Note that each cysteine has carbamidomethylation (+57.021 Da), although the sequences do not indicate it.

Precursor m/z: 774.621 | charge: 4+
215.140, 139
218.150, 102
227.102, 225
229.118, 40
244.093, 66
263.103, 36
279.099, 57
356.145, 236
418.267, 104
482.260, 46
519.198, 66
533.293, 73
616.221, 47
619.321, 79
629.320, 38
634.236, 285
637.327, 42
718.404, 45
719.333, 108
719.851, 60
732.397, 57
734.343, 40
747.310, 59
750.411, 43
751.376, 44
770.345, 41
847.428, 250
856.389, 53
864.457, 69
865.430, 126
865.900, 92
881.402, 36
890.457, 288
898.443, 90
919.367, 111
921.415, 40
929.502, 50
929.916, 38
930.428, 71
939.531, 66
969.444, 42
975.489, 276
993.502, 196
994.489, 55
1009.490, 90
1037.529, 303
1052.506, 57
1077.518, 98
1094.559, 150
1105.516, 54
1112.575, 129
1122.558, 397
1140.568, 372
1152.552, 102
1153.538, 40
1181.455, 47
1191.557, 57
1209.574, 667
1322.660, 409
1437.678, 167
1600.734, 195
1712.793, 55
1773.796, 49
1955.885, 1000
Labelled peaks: 218.150 = y2, 418.267 = y4, 533.293 = y5, 718.404 = y7, 890.457 = y9, 1037.529 = y10, 1152.552 = y11, 1209.574 = y12, 1322.660 = y13, 1437.678 = y14, 719.333 = y14(2+), 1600.734 = y15, 929.916 = y17(2+), 1955.885 = y18, 637.327 = b5, 750.411 = b6, 865.430 = b7, 993.502 = b8, 1140.568 = b9, 619.321 = b10(2+), 1773.796 = b14, 1191.557 = y12-H2O, 1712.793 = y16-NH3, 856.389 = y16-H2O(2+), 921.415 = y17-NH3(2+), 969.444 = y18-H2O(2+), 482.260 = b4-H2O, 732.397 = b6-H2O, 847.428 = b7-H2O, 975.489 = b8-H2O, 1122.558 = b9-H2O, 215.140 = a2, 1112.575 = a9, 227.102 = int(PE), 229.118 = int(LD), 244.093 = int(DQ), 263.103 = int(DF), 279.099 = int(YD), 356.145 = int(PEE), 634.236 = int(PEEYD)
Best hit: ELKEHLDQFPEEYDLGDFDGGKDSLAK
P(correct): 0.99
Modified residues: none
Molecular formula: C137H203N33O49
Monoisotopic mass: 3094.4407 Da
Bond coverage: 17 of 26
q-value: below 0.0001
Source protein: 2-oxoisovalerate dehydrogenase subunit alpha (SMACR_00684, A0A8S8ZZA9)
Protein's organism: Sordaria macrospora
Residues the ladder does not order: E1-H5, D19-G20, G21-K22, S24-L25, A26-K27

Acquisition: Taxon: Sordaria macrospora. The protease here was trypsin.